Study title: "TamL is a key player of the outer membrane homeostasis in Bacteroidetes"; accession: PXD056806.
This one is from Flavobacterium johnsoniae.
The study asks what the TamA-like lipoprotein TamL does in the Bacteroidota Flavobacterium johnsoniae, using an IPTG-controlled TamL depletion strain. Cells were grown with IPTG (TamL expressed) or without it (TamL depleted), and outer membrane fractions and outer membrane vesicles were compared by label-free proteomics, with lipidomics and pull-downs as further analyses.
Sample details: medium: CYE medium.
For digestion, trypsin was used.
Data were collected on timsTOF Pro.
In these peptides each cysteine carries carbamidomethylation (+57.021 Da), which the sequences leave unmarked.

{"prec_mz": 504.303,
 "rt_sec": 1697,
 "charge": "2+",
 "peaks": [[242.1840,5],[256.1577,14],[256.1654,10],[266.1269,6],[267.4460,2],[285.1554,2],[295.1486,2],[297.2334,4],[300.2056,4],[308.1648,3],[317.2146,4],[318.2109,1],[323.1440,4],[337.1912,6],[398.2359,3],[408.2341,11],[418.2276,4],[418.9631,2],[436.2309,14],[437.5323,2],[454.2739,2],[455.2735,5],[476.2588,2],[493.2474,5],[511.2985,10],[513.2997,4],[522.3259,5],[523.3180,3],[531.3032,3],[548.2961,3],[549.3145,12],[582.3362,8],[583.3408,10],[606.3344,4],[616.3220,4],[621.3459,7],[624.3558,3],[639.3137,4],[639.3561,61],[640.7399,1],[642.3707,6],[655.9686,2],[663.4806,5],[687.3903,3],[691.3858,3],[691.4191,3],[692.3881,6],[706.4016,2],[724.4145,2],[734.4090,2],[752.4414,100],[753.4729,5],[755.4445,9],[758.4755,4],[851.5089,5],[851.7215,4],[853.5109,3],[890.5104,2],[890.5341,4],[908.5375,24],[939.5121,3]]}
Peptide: VGVLGAGHLGK - 99%
Elemental formula: C45H78N14O12; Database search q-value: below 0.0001; Precursor neutral mass: 1006.591 Da
Interpreted peaks:
mz,ion
256.1654,b3
266.1269,int. AGH
317.2146,y3
323.1440,int. GAGH
337.1912,b8-H2O++
454.2739,y4
511.2985,y5
582.3362,y6
639.3561,y7
691.3858,b8
752.4414,y8
851.5089,y9
908.5375,y10